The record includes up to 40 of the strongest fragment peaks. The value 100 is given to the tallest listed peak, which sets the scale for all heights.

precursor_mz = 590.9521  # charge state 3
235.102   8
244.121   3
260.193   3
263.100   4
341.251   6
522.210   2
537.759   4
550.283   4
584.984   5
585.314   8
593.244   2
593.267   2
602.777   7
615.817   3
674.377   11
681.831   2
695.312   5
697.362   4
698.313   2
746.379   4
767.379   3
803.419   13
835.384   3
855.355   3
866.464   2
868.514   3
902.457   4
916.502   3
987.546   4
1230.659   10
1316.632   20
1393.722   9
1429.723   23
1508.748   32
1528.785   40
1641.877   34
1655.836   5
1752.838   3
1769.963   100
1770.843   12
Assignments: [(260.193, "y2 +LK"), (674.377, "y6"), (803.419, "y7 +E"), (916.502, "y8 +L"), (987.546, "y9 +A"), (1230.659, "y11 +DK"), (1393.722, "y12 +Y"), (697.362, "y12++"), (1508.748, "y13 +D"), (1655.836, "y14 +F"), (263.100, "b2 +DF"), (855.355, "b7"), (235.102, "a2"), (1770.843, "prec")]
Putative peptide: DFDYDKALEGNDKLK (almost certain, 99%)
Molecular formula: C78H119N19O28
Calculated mass: 1769.8472 Da
Error: -7.2 ppm
Cleavages seen: 9 of 14
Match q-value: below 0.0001
Precursor neutral mass: 1769.834 Da
Residues whose order the peaks leave open: D5-K6, G10-K13, L14-K15

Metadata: Protein cleavage by trypsin.